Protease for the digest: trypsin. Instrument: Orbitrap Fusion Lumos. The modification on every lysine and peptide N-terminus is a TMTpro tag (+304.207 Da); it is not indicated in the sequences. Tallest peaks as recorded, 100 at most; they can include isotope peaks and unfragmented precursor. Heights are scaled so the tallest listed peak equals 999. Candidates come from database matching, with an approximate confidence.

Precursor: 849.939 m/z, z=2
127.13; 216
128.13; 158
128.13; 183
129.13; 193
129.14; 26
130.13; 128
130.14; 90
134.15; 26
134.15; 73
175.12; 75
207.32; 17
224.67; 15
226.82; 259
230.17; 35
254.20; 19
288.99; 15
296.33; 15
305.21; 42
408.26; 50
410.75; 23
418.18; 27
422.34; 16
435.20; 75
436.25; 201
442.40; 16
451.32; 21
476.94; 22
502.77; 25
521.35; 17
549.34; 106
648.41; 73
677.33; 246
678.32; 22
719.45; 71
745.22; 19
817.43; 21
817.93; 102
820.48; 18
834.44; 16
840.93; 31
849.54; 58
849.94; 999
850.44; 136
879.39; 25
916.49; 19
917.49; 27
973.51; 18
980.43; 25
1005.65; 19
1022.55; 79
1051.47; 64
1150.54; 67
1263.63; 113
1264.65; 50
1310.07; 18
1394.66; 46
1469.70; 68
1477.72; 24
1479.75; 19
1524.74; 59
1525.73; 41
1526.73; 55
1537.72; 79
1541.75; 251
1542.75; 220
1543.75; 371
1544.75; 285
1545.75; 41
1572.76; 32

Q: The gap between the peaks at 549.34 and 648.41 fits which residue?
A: Peak-to-peak difference 99.07; matches valine (V), residue mass 99.07.

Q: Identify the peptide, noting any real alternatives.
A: MLVATSDLEMER (prob. 99%)

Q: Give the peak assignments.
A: 127.13 tag reporter; 128.13 tag reporter; 128.13 tag reporter; 129.13 tag reporter; 129.14 tag reporter; 130.13 tag reporter; 130.14 tag reporter; 134.15 tag reporter; 134.15 tag reporter; 175.12 y1; 305.21 cleaved tag; 408.26 a1; 418.18 y3-NH3; 435.20 y3; 436.25 b1; 521.35 a2; 549.34 b2; 648.41 b3; 677.33 y5; 678.32 y5 13C; 719.45 b4; 820.48 b5; 840.93 p-H2O++; 849.94 p++; 850.44 p++ 13C; 879.39 y7; 980.43 y8; 1022.55 b7; 1051.47 y9; 1150.54 y10; 1263.63 y11

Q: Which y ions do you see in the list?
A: y1, y3, y5, y7, y8, y9, y10 and y11.